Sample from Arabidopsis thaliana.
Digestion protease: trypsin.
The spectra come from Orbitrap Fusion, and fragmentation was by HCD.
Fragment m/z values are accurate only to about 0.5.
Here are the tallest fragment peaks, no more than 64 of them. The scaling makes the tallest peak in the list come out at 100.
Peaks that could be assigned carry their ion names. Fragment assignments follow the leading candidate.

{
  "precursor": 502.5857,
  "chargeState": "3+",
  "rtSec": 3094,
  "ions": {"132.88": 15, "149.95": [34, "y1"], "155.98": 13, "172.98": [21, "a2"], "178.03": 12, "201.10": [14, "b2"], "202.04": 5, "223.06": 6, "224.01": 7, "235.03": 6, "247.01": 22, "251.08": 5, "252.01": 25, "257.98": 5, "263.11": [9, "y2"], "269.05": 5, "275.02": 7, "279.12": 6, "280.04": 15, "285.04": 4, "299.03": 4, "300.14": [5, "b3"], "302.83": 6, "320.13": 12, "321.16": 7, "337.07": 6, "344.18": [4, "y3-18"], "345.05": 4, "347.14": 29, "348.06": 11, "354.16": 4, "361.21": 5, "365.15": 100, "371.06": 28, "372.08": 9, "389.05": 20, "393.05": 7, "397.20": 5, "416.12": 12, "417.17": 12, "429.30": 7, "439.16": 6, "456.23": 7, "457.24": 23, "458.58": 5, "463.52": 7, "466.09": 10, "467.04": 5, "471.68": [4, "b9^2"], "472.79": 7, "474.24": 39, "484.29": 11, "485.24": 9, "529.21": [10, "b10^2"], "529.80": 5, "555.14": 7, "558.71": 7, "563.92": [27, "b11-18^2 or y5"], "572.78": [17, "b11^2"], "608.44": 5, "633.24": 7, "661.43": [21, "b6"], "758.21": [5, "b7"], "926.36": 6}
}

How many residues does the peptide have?
14 amino acid residues.

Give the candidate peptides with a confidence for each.
SLVSHHPPSDSVLM, probability 0.99